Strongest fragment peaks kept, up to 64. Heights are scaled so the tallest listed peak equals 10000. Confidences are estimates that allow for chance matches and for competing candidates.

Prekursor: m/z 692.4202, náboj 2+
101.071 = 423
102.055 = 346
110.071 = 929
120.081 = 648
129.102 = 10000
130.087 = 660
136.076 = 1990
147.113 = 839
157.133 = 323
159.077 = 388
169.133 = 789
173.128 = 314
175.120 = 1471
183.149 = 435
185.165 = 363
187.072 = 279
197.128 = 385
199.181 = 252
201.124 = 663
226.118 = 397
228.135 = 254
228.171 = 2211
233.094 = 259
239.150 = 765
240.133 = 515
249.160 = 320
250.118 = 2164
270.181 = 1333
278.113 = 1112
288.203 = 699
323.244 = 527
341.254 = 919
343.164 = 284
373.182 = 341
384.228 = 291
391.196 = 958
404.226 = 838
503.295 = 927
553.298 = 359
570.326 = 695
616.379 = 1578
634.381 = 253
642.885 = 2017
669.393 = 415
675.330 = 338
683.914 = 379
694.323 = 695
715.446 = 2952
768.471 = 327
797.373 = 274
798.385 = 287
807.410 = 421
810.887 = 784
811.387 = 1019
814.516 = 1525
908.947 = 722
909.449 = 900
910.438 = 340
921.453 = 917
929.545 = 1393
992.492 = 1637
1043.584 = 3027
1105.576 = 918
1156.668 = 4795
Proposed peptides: {"VKLNDVVIVSAAR": "very strong, 99%"}
PTMs: none; Elemental formula: C61H110N18O18; Intensity explained: 42%; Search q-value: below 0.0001; Species: Nasonia vitripennis; Order taken from the database: S10-A12
Interpreted peaks:
m/z 175.120: y1
m/z 404.226: y4
m/z 503.295: y5
m/z 616.379: y6
m/z 715.446: y7
m/z 814.516: y8
m/z 929.545: y9
m/z 1043.584: y10
m/z 1156.668: y11
m/z 642.885: y12^2
m/z 228.171: b2
m/z 341.254: b3
m/z 570.326: b5
m/z 669.393: b6
m/z 768.471: b7
m/z 634.381: y12-NH3^2
m/z 323.244: b3-H2O
m/z 553.298: b5-NH3
m/z 683.914: prec-NH3^2
m/z 159.077: internal-SA
m/z 228.135: internal-LN
m/z 343.164: internal-LND

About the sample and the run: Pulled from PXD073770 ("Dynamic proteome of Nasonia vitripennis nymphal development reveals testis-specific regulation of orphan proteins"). Biological source: Nasonia vitripennis. Peptides were produced with trypsin as the protease. Instrument for these spectra: Q Exactive HF.